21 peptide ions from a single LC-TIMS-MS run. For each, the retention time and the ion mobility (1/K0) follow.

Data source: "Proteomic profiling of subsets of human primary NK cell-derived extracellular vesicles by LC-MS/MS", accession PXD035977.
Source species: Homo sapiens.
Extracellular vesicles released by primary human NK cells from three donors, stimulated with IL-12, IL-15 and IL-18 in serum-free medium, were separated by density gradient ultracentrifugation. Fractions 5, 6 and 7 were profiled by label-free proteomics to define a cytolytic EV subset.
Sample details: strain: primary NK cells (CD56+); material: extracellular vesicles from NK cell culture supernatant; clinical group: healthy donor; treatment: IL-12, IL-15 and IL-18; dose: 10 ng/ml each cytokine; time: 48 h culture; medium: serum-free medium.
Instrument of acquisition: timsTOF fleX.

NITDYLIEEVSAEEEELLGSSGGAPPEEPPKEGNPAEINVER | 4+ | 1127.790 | 60.0 min | 1.132
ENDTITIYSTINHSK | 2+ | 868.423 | 21.2 min | 1.111
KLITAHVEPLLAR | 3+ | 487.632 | 19.3 min | 0.879
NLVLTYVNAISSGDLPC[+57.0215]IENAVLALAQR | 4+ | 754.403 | 65.1 min | 1.013
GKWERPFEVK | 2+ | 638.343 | 12.1 min | 0.949
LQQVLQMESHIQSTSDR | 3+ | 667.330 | 21.3 min | 0.925
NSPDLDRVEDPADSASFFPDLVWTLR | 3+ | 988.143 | 56.1 min | 1.031
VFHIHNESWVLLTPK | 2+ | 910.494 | 30.4 min | 1.204
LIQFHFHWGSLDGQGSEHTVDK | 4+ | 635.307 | 30.3 min | 0.929
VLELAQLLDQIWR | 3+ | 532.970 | 62.1 min | 0.866
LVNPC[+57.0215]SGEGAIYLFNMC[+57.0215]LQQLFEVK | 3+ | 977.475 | 63.9 min | 1.163
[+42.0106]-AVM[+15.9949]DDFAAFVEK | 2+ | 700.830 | 41.0 min | 0.986
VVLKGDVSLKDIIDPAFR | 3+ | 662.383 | 37.8 min | 0.978
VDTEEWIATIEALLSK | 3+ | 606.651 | 64.7 min | 0.900
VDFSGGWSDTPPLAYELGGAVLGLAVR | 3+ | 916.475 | 63.5 min | 1.163
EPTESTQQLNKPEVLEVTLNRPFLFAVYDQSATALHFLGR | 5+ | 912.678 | 56.2 min | 1.150
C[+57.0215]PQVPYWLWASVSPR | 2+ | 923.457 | 48.1 min | 1.137
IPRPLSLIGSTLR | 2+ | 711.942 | 32.7 min | 1.053
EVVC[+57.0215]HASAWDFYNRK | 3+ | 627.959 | 19.2 min | 0.882
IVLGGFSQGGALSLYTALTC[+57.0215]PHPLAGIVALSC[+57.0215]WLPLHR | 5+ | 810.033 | 62.8 min | 1.107
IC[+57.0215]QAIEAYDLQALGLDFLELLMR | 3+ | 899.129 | 65.6 min | 1.141